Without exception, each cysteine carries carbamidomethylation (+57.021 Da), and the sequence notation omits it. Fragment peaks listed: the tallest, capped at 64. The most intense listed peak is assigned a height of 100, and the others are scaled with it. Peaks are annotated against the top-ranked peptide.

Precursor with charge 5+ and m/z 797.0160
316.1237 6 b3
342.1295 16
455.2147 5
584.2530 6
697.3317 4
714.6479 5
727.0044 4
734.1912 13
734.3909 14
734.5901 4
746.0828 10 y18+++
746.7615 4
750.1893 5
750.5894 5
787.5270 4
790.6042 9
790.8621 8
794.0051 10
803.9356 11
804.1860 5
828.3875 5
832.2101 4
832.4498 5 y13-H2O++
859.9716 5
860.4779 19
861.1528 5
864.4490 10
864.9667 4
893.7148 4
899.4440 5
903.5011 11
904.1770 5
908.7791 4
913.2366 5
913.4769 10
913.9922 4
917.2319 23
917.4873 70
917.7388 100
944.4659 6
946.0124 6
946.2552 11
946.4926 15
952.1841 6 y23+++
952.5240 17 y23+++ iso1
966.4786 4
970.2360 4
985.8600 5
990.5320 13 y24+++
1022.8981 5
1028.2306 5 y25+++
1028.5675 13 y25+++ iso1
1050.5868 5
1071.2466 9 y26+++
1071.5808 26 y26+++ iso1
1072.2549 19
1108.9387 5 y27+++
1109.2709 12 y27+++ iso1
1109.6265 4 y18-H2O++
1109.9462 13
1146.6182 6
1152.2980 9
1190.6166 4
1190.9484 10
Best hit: NSNPDEIEIDFETLKPSTLRELERYVTSCLRKK [0.60]

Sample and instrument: The sample material stems from Homo sapiens. Recorded for this sample: strain: U2OS; treatment: hydroxyurea; time: 2 h; extract: His10-SUMO-2 conjugate purification (denaturing). The peptides result from digestion with trypsin. Fragmentation was done with HCD.